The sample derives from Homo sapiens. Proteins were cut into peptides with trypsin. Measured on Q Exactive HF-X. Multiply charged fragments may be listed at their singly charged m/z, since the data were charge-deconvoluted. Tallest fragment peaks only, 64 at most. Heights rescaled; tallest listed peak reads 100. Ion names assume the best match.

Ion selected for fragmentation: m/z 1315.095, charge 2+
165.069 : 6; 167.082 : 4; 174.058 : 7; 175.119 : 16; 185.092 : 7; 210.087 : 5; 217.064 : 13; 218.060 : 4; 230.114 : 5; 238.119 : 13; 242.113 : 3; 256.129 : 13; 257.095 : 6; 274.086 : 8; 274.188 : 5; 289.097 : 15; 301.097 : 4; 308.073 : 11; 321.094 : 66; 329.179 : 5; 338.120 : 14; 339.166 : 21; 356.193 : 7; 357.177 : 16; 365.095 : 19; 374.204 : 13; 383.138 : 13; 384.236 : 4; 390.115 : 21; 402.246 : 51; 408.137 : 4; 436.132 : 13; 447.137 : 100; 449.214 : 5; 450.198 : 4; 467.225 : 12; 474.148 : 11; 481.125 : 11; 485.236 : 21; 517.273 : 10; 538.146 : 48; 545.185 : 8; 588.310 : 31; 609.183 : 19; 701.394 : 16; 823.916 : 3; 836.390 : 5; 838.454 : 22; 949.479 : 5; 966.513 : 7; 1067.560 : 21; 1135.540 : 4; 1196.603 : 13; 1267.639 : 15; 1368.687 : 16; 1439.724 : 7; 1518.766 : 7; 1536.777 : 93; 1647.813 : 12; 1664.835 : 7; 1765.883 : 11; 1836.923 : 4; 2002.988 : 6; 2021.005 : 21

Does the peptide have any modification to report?
Yes. The peptide carries the following: acetylation on the N-terminus, oxidation on M2 and carbamidomethylation on C3.

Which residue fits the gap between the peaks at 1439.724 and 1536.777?
The distance between the peaks is 97.053, which fits the residue mass of proline (P), 97.053.

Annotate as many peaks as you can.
{"y1+ +R": 175.119, "y2+ +V": 274.188, "y3+ +Q": 402.246, "y4+ +D": 517.273, "y5+ +A": 588.310, "y6+ +I": 701.394, "y7+ +H": 838.454, "y8+ +Q": 966.513, "y9+ +T": 1067.560, "y10+ +E": 1196.603, "y11+ +A": 1267.639, "y12+ +T": 1368.687, "y13+ +A": 1439.724, "y14+ +P": 1536.777, "y15+ +Q": 1664.835, "y16+ +T": 1765.883, "y17+ +A": 1836.923, "y19+ +PS": 2021.005, "b1+ +[Acetyl]-M": 174.058, "b2+ +M[Oxidation]": 321.094, "b3+ +C[Carbamidomethyl]": 481.125, "b4+ +G": 538.146, "b5+ +A": 609.183, "y3-H2O+": 384.236, "y8-NH3+": 949.479, "y14-H2O+": 1518.766, "y15-NH3+": 1647.813, "y15-H2O++": 823.916, "y19-H2O+": 2002.988, "b2-CH4SO+": 257.095, "b4-CH4SO+": 474.148, "b5-CH4SO+": 545.185, "internal PS-H2O": 167.082, "internal PS": 185.092, "internal C[Carbamidomethyl]G": 218.060, "internal TQ": 230.114, "internal APS-H2O": 238.119, "internal APS": 256.129, "internal C[Carbamidomethyl]GA": 289.097, "internal M[Oxidation]C[Carbamidomethyl]": 308.073, "internal PSAT": 357.177, "internal M[Oxidation]C[Carbamidomethyl]G": 365.095, "internal M[Oxidation]C[Carbamidomethyl]GA": 436.132, "internal PSATQ": 485.236}

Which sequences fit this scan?
  [Acetyl]-MM[Oxidation]C[Carbamidomethyl]GAPSATQPATAETQHIADQVR - highly likely, 90%
  [Acetyl]-M[Oxidation]MC[Carbamidomethyl]GAPSATQPATAETQHIADQVR - less likely, 5%
The fragments leave the site open.